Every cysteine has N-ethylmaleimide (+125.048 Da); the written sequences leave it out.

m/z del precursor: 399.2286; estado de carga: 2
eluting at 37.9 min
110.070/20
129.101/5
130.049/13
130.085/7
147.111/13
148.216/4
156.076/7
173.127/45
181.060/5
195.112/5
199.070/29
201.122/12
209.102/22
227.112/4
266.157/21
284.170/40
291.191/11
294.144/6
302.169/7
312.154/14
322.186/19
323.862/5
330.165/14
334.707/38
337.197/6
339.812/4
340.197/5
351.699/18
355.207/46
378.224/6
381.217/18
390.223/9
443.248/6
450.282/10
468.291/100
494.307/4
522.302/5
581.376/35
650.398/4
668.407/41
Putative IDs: {"[Acetyl]-SSLLAHK": 0.99}
Modifications: acetylation on the N-terminus
Molecular formula: C35H60N10O11
Calculated mass: 796.4443 Da
Precursor error: -2.1 ppm
Backbone bonds with an ion: 6 of 6
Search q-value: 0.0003
Peak labels:
110.070/20 Imm-H
129.101/5 y1-H2O
130.049/13 b1
130.085/7 y1-NH3
147.111/13 y1
148.216/4 unassigned
156.076/7 unassigned
173.127/45 internal-SL-CO
181.060/5 unassigned
195.112/5 unassigned
199.070/29 b2-H2O
201.122/12 internal-SL
209.102/22 internal-AH
227.112/4 unassigned
266.157/21 unassigned
284.170/40 y2
291.191/11 y5++
294.144/6 unassigned
302.169/7 a3
312.154/14 b3-H2O
322.186/19 internal-LAH
323.862/5 unassigned
330.165/14 b3
334.707/38 y6++
337.197/6 y3-H2O
339.812/4 unassigned
340.197/5 unassigned
351.699/18 unassigned
355.207/46 y3
378.224/6 unassigned
381.217/18 unassigned
390.223/9 prec-H2O++
443.248/6 b4
450.282/10 y4-H2O
468.291/100 y4
494.307/4 unassigned
522.302/5 unassigned
581.376/35 y5
650.398/4 y6-H2O
668.407/41 y6

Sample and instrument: Species in the dataset: Yarrowia lipolytica and Rhodotorula toruloides. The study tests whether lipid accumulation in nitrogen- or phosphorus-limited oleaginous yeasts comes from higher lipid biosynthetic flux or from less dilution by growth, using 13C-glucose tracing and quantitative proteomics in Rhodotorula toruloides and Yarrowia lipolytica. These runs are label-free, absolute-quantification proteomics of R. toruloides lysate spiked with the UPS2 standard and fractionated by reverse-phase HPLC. Experimental condition: strain: IFO0880; material: cells; method: label-free data-dependent acquisition, Orbitrap Fusion Lumos. Cleaved with trypsin. Ions fragmented via HCD.